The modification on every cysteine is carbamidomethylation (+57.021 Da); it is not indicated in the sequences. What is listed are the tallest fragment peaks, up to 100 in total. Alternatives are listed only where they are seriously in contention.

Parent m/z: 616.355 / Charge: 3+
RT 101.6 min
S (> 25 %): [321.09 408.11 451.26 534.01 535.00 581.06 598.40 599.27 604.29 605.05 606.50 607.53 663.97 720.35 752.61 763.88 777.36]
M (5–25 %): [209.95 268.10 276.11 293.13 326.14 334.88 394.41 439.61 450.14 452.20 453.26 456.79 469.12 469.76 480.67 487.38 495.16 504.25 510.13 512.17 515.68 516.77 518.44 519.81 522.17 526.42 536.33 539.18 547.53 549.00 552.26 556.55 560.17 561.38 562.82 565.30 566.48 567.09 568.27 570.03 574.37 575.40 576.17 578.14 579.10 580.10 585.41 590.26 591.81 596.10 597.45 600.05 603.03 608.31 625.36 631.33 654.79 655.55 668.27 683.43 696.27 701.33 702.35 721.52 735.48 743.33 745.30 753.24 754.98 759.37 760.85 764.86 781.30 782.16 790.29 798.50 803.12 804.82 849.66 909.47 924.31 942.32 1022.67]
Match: ELTPAITVLQLFLSSSK (good, 90%)
Calculated monoisotopic mass: 1846.0452 Da; Share of listed intensity explained: 21%; Backbone bonds with an ion: 10 of 16; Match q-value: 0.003; Neutral mass: 1846.043 Da; Order not fixed by the main ion series: E1-L2, P4-I6, T7-V8, S15-K17
What each peak is: 321.09 [y3], 408.11 [y4], 668.27 [y6], 781.30 [y7], 909.47 [y8], 1022.67 [y9], 752.61 [y14++], 803.12 [y15++], 625.36 [b6], 469.76 [b9++], 534.01 [b10++], 590.26 [b11++], 663.97 [b12++], 720.35 [b13++], 763.88 [b14++], 504.25 [y5-NH3], 326.14 [b3-H2O]

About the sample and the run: enzyme=trypsin. Dissociation method: CID. Fragment tolerance: 0.5 m/z.